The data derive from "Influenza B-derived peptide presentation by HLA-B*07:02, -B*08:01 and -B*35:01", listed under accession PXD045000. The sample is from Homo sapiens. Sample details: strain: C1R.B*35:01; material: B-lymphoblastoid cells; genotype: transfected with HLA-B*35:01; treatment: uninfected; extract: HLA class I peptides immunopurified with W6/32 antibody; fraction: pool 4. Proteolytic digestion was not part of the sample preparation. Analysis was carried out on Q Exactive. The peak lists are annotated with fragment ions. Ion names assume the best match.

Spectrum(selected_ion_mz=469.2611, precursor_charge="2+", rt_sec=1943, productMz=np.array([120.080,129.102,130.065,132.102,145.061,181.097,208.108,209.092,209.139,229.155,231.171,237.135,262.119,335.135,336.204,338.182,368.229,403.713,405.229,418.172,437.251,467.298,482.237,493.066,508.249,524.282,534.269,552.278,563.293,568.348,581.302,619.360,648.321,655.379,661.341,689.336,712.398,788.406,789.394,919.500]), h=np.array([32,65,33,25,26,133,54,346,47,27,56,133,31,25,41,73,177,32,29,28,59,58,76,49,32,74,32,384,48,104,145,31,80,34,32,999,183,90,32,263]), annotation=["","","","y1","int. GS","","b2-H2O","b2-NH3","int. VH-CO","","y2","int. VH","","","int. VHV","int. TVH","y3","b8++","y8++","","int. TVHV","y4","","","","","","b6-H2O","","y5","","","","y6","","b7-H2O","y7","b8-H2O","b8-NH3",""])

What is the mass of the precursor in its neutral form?
936.508 Da, calculated as (m/z − 1.00728) × 2.

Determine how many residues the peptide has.
The peptide is 9 residues long.

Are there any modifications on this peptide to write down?
No reportable modification.

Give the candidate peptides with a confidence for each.
QPGSTVHVL - 99%

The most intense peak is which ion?
It is b7-H2O at m/z 689.336: the first 7 residues (QPGSTVH), charge 1+ after loss of water.

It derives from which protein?
Ubiquitin-like protein 7 (UBL7, Q96S82), residues 82 to 90.

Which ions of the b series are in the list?
b8.